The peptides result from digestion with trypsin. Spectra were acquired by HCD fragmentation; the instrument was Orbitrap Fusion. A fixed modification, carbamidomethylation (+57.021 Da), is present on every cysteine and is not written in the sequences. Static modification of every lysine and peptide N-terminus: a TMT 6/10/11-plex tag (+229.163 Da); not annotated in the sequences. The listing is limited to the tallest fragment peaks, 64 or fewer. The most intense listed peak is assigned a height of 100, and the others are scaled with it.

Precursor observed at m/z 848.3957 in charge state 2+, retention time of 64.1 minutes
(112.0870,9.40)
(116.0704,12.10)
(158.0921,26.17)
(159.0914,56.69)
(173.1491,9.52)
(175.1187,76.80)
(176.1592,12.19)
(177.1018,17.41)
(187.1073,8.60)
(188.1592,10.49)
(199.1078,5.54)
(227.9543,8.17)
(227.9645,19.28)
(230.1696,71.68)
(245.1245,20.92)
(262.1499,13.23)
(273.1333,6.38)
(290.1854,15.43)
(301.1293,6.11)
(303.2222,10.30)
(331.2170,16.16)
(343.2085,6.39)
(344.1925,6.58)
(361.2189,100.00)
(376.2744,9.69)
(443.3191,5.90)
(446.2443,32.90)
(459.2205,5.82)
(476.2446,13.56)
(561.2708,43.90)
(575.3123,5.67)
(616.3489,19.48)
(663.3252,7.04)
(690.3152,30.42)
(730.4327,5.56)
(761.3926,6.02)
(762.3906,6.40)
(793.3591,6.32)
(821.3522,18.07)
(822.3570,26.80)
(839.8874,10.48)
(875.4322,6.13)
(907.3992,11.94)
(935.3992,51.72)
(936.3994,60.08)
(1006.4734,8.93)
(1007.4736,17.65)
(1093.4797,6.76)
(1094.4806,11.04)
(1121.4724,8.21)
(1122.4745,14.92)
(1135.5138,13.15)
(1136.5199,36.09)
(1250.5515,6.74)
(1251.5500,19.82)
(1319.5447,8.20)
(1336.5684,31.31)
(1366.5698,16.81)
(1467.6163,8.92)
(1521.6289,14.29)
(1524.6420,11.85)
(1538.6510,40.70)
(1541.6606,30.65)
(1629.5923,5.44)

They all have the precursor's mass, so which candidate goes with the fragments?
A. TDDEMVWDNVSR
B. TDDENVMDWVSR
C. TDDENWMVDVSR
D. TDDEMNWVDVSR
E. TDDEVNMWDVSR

Pick D, TDDEMNWVDVSR.

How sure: near certain
Peak labels:
112.0870 → R-NH3 immonium
158.0921 → y1-NH3
159.0914 → W immonium
175.1187 → y1
187.1073 → int. VS
230.1696 → intact tag
245.1245 → y2-NH3
262.1499 → y2
273.1333 → int. NW-CO
301.1293 → int. NW
303.2222 → a1
331.2170 → b1
343.2085 → y3-H2O
344.1925 → y3-NH3
361.2189 → y3
446.2443 → b2
459.2205 → y4-NH3
476.2446 → y4
561.2708 → b3
575.3123 → y5
690.3152 → b4
761.3926 → y6
793.3591 → a5
821.3522 → b5
839.8874 → prec-NH3(2+)
875.4322 → y7
907.3992 → a6
935.3992 → b6
936.3994 → b6 M+1
1006.4734 → y8
1093.4797 → a7
1121.4724 → b7
1135.5138 → y9
1250.5515 → y10